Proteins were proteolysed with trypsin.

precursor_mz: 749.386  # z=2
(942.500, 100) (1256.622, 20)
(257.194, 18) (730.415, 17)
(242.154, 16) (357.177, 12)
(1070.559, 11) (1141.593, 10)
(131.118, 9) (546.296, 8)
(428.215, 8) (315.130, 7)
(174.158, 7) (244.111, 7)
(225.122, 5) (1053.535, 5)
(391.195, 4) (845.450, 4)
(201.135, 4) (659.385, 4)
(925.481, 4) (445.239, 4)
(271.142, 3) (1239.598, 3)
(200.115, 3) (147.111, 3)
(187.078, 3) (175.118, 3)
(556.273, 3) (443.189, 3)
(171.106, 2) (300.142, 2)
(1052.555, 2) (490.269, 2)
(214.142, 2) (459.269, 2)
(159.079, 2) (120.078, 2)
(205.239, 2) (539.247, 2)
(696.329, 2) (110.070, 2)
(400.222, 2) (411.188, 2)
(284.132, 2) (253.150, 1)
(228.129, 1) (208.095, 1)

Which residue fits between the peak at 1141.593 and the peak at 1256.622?
The gap is 115.029, which matches aspartate (D), residue mass 115.027.

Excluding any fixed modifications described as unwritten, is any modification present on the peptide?
No, there is none to report.

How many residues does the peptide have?
It contains 14 residues.

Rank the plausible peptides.
LQDAQPDAISGNLR
Certainty: high
Other possibilities: none in contention

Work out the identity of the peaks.
175.118 [y1]; 225.122 [b2-17]; 242.154 [b2]; 315.130 [int. QDA]; 357.177 [b3]; 400.222 [a4]; 411.188 [b4-17]; 428.215 [b4]; 443.189 [int. QDAQ]; 459.269 [y4]; 539.247 [b5-17]; 546.296 [y5]; 556.273 [b5]; 659.385 [y6]; 730.415 [y7]; 845.450 [y8]; 925.481 [y9-17]; 942.500 [y9]; 1052.555 [y10-18]; 1053.535 [y10-17]; 1070.559 [y10]; 1141.593 [y11]; 1239.598 [y12-17]; 1256.622 [y12]

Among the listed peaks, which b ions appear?
b2, b3, b4 and b5.

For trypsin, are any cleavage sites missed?
Missed sites: 0.

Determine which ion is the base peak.
m/z 942.500: y9, the last 9 residues (PDAISGNLR), charge 1+.